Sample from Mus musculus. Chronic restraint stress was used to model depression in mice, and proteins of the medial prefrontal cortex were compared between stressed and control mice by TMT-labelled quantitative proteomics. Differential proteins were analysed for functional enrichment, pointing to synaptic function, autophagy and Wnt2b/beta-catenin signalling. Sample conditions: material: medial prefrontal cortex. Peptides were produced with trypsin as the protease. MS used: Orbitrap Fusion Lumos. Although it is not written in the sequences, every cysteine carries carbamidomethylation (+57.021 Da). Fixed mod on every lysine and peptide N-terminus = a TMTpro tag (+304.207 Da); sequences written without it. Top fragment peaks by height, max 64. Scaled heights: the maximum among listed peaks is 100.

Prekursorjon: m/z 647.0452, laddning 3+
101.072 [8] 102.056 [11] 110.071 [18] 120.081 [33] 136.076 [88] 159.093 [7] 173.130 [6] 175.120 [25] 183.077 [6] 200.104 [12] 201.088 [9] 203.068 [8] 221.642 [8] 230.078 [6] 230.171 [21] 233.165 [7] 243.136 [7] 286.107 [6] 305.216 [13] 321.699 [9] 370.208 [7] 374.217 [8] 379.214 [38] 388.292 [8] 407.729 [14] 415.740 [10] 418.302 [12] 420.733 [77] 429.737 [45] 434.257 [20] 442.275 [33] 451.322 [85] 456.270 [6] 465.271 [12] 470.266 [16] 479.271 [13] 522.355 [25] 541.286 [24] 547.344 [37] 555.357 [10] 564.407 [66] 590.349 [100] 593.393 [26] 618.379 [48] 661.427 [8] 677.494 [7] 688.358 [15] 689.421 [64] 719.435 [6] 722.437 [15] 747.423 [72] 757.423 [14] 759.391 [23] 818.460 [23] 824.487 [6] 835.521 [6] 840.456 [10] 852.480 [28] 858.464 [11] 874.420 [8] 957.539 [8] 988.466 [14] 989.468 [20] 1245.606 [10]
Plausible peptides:
1. HISDTVFLEAAK (secure, 99%)
Mods: only the fixed ones | Molecular formula: C76[13C]14H145N17[15N]4O25 | Matched intensity: 37% | Backbone bonds with an ion: 11 of 11 | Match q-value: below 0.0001 | Source protein: NAD-dependent malic enzyme, mitochondrial (Me2, Q99KE1) | Protein positions: 485-496 | Taxon: Mus musculus | Measured neutral mass: 1938.114 Da
Annotated peaks: 451.322 y1 | 522.355 y2 | 593.393 y3 | 722.437 y4 | 835.521 y5 | 442.275 b1 | 221.642 b1^2 | 555.357 b2 | 321.699 b3^2 | 757.423 b4 | 379.214 b4^2 | 858.464 b5 | 429.737 b5^2 | 957.539 b6 | 479.271 b6^2 | 370.208 b4-H2O^2 | 840.456 b5-H2O | 420.733 b5-H2O^2 | 470.266 b6-H2O^2 | 102.056 immonium E | 110.071 immonium H | 120.081 immonium F | 305.216 whole tag
Further peaks fit a co-eluting peptide: LGDVYVNDAFGTAHR [z=3] - 175.120 y1 | 541.286 y5 | 590.349 b3 | 688.358 y6 | 689.421 b4 | 759.391 y7 | 852.480 b5 | 874.420 y8 | 988.466 y9